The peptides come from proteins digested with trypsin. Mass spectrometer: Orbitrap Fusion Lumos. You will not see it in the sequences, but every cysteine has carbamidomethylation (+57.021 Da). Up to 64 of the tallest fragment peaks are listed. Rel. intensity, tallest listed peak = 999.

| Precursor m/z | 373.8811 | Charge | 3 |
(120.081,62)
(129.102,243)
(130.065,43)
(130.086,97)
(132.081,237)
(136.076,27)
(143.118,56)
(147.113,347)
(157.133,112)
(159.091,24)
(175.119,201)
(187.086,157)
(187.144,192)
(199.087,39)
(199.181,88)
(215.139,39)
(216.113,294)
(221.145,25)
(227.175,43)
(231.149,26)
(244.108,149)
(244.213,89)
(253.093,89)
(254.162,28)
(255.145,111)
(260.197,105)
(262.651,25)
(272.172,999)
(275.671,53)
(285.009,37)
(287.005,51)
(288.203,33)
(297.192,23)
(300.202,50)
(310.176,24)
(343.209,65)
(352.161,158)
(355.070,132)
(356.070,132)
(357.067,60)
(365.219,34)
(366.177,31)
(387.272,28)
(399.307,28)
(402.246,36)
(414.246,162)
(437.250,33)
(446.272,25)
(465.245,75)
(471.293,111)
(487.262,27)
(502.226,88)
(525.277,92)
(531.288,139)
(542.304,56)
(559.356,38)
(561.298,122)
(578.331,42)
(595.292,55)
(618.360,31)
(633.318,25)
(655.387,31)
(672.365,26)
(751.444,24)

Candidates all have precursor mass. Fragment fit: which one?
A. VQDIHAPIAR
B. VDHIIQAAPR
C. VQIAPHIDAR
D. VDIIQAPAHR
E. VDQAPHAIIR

(B)
b and y ions that find a matching peak: 1 for A, 9 for B, 1 for C, 1 for D and 2 for E.

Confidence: very strong
Peak identities: 175.119 is y1, 272.172 is y2, 343.209 is y3, 414.246 is y4, 542.304 is y5, 655.387 is y6, 352.161 is b3, 465.245 is b4, 578.331 is b5, 254.162 is y2-18, 255.145 is y2-17, 525.277 is y5-17, 751.444 is y7-17, 437.250 is a4, 366.177 is internal DHI